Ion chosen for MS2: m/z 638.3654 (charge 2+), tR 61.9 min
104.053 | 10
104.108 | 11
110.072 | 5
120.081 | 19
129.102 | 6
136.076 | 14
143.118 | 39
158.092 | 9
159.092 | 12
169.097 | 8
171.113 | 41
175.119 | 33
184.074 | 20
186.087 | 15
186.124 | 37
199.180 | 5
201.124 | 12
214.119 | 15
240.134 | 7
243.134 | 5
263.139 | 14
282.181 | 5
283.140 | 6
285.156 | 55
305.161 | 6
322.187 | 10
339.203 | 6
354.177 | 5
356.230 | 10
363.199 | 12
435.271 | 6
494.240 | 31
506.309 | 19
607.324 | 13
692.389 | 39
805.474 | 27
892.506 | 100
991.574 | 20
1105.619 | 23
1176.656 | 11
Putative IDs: {"VANVSLWALFR": "high, 99%"}
Molecular formula: C61H94N16O14; Calculated monoisotopic mass: 1274.7135 Da; Precursor error: +2.1 ppm; Matched intensity: 74%; Bond coverage: 10 of 10; Neutral mass: 1274.716 Da; Order not shown by the fragments: none
Marked peaks:
- 175.119: y1
- 322.187: y2
- 435.271: y3
- 506.309: y4
- 692.389: y5
- 805.474: y6
- 892.506: y7
- 991.574: y8
- 1105.619: y9
- 1176.656: y10
- 171.113: b2
- 285.156: b3
- 158.092: y1-17
- 305.161: y2-17
- 143.118: a2
- 186.087: internal AN
- 186.124: internal NV-28
- 201.124: internal SL
- 214.119: internal NV
- 120.081: imm. F
- 159.092: imm. W

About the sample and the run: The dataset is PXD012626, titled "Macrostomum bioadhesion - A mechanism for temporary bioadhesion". Taxon: Macrostomum lignano. Recorded for this sample: strain: DV1; material: tail tissue; extract: deglycosylated. For digestion, trypsin was used. The spectra come from Q Exactive, and fragmentation was by HCD.